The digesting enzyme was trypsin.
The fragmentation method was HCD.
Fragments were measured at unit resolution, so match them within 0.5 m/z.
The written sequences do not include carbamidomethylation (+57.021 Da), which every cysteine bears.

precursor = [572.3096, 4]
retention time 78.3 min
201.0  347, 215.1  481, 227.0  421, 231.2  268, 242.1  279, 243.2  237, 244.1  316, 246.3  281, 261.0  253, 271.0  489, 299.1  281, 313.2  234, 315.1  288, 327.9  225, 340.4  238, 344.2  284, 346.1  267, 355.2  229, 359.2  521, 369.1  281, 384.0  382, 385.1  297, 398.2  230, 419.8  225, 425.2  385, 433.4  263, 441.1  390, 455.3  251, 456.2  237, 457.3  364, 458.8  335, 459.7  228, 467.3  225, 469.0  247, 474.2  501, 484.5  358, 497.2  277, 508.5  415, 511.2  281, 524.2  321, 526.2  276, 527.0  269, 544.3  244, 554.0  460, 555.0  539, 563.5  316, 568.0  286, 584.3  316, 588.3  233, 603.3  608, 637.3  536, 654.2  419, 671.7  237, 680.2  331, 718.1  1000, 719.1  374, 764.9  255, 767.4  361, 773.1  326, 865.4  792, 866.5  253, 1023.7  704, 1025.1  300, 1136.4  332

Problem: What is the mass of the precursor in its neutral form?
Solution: It is 2285.209 Da, since (m/z − 1.00728) × 4 gives that value.

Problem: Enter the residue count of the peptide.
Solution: The peptide is 23 residues long.

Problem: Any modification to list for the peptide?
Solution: No, nothing to report.

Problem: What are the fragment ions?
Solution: 246.3 -> y2 | 359.2 -> y3 | 474.2 -> y4 | 603.3 -> y5 | 718.1 -> y6 | 865.4 -> y7 | 433.4 -> y7 2+ | 469.0 -> y8 2+ | 1023.7 -> y9 | 1136.4 -> y10 | 299.1 -> b4 | 654.2 -> b8 | 767.4 -> b9 | 455.3 -> b11 2+ | 467.3 -> b6-NH3 | 568.0 -> precursor-H2O 4+ | 719.1 -> y6 iso1 | 866.5 -> y7 iso1

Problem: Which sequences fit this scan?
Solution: AGAVNAGLLAAQILSAFDEDLAR, 99%

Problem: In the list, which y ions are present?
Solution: y2, y3, y4, y5, y6, y7, y8, y9 and y10.

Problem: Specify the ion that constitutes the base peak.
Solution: Ion: y6. m/z: 718.1. Corresponds to the last 6 residues (DEDLAR), charge 1+.

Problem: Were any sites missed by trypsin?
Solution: Missed sites: 0.